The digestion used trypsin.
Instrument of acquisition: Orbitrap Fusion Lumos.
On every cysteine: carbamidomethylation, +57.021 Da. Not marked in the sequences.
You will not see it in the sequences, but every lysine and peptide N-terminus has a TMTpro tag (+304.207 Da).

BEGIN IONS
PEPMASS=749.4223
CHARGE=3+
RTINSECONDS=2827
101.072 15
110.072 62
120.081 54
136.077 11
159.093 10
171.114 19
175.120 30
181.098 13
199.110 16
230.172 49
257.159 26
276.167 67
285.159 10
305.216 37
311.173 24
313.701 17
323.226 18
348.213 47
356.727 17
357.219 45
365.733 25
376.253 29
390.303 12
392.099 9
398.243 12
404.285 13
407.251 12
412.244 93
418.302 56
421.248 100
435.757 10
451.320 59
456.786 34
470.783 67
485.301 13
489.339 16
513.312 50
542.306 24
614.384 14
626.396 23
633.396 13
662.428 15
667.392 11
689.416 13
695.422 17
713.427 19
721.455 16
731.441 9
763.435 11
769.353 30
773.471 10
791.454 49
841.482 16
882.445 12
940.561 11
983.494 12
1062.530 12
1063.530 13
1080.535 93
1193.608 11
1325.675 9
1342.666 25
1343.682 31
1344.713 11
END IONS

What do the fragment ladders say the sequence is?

Precursor record: m/z 749.4223 | charge 3+ | neutral mass 2245.245 Da.

y fragments, read from the C-terminus, starting with one water and one proton (19.018):
y1 175.120: +156.102 = R
y2 276.167: +101.047 = T
y 769.353: +493.186 = a gap, left open
y 882.445: +113.092 = L/I
y 983.494: +101.049 = T
y 1080.535: +97.041 = P
y 1193.608: +113.073 = L/I
Step from the last y ion to MH+: 1052.64 = a gap, left open

Series: b; read from: N-terminus; start: a proton (1.007):
b1 376.253: +375.246 = A with the terminal +304.21
b2 513.312: +137.059 = H
b3 626.396: +113.084 = L/I
b4 713.427: +87.031 = S
b5 841.482: +128.055 = Q
b6 940.561: +99.079 = V

Given the precursor mass, the b ion at 940.561 and the y ion at 1193.608 break bonds that are 113.09 apart: L/I

These steps get as far as AHLSQVLLPTL{493.186}TR, leaving the gaps open. Any L could be I.

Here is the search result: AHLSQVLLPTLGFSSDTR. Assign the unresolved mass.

GFSSD accounts for the 493.186 gap (calc. 493.181).
Its calculated mass is 2245.239 Da, and the precursor gives 2245.245.

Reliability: 99%
Assigned peaks:
175.120 y1
276.167 y2
769.353 y7
882.445 y8
983.494 y9
1080.535 y10
1193.608 y11
376.253 b1
513.312 b2
257.159 b2^2
626.396 b3
313.701 b3^2
713.427 b4
357.219 b4^2
841.482 b5
421.248 b5^2
940.561 b6
470.783 b6^2
1062.530 y10-18
695.422 b4-18
348.213 b4-18^2
412.244 b5-18^2
171.114 LG internal
181.098 PT-18 internal
199.110 PT internal
101.072 imm Q
110.072 imm H
120.081 imm F
305.216 whole tag
1063.530 y10-18+i